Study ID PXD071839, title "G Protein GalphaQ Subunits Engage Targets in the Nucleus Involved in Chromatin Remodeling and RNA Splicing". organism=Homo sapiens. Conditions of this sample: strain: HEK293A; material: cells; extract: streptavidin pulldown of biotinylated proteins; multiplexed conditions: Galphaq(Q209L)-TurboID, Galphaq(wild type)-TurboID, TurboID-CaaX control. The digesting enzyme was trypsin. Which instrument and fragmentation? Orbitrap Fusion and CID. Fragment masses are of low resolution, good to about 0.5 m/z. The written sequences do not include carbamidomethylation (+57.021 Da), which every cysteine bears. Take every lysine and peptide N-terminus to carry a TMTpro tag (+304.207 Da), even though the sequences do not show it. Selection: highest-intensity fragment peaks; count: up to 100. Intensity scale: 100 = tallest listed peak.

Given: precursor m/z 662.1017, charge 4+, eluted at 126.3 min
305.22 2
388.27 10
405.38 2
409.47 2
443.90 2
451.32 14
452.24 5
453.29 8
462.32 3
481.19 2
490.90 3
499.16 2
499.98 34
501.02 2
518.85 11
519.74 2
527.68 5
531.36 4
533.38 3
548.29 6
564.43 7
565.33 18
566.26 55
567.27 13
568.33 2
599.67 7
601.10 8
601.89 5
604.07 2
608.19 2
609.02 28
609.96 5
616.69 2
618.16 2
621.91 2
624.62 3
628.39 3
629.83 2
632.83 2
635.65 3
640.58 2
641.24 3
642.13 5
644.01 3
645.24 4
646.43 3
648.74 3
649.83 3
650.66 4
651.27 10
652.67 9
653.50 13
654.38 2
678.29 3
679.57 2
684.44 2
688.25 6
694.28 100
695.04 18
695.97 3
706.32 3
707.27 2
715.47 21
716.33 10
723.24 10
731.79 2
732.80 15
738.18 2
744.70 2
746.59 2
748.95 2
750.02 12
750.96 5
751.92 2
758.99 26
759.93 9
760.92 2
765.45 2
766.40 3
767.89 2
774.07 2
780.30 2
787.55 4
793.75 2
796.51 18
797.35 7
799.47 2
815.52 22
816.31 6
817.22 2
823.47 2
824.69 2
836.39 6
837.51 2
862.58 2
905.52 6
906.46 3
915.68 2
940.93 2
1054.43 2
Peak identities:
451.32 y1 +K
566.26 y2 +D
499.98 y3^2+ +K
565.33 y4^2+ +M
609.02 y5^2+ +S
723.24 y7^2+ +DL
796.51 y8^2+ +F
533.38 b2 +NN
765.45 b4 +MT
836.39 b5 +A
601.10 b8^2+ +SMF
715.47 b10^2+ +DL
758.99 b11^2+ +S
518.85 b7-H2O^2+
750.02 b11-H2O^2+
815.52 b12-H2O^2+
452.24 y1 M+1
567.27 y2 M+1
837.51 b5 M+1
Assignment: NNMTASMFDLSMKDK
ID confidence: 99%
Alternative assignments: -
PTMs: only the fixed ones
Chemical formula: C95[13C]21H192N22[15N]6O34S3
Calculated mass: 2644.3845 Da
Precursor mass error: -2.6 ppm
Explained intensity: 43%
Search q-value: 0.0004
Neutral mass: 2644.378 Da
Order not fixed by the main ion series: N1-N2, M3-T4, S6-M7, D9-L10